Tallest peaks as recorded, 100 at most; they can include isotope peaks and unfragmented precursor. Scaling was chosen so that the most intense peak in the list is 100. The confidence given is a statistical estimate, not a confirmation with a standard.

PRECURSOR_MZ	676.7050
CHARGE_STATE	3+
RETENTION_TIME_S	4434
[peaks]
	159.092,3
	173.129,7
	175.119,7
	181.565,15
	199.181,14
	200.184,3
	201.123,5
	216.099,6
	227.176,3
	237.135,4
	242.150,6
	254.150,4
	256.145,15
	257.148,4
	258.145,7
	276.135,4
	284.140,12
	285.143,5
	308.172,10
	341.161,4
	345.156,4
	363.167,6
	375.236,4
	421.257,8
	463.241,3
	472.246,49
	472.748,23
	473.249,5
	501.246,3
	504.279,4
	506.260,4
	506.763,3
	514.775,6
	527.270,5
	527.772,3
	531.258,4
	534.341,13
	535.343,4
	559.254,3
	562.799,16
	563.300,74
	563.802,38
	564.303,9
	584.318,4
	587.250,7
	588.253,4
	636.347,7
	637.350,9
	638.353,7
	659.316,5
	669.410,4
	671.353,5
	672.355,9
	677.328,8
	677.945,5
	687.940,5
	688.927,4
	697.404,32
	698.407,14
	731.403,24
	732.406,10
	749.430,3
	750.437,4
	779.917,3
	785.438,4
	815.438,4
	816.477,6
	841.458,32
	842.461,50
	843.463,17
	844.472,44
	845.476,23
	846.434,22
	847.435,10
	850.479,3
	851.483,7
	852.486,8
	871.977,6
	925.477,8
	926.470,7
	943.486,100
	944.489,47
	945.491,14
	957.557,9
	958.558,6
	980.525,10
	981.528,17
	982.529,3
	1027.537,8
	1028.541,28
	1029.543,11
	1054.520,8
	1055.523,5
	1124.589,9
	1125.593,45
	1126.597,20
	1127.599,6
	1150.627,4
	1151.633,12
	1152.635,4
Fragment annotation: 175.119 y1+ +R, 375.236 y3+ +LS, 504.279 y4+ +E, 237.135 b2+ +VH, 308.172 b3+ +A, 421.257 b4+ +I, 534.341 b5+ +L, 697.404 b6+ +Y, 844.472 b7+ +F, 957.557 b8+ +L, 1054.520 y9-NH3+, 669.410 a6+, 816.477 a7+, 535.343 b5+ isotope, 698.407 b6+ isotope, 845.476 b7+ isotope, 958.558 b8+ isotope, 1055.523 y9-NH3+ isotope
Best candidate: VHAILYFLQPNGK(carb)ELSR (prob. 90%)
Elemental formula: C93H146N26O25
Monoisotopic mass: 2027.0952 Da
Error: -1.0 ppm
Bond coverage: 10 of 16
Protein's organism: Saccharomyces cerevisiae

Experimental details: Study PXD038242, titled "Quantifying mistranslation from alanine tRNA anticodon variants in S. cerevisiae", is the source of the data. Origin (species): Saccharomyces cerevisiae. The sample: material: cells; medium: medium lacking leucine and uracil. Digestion: trypsin. The fragmentation method was HCD, and the measurements were made on Orbitrap Eclipse.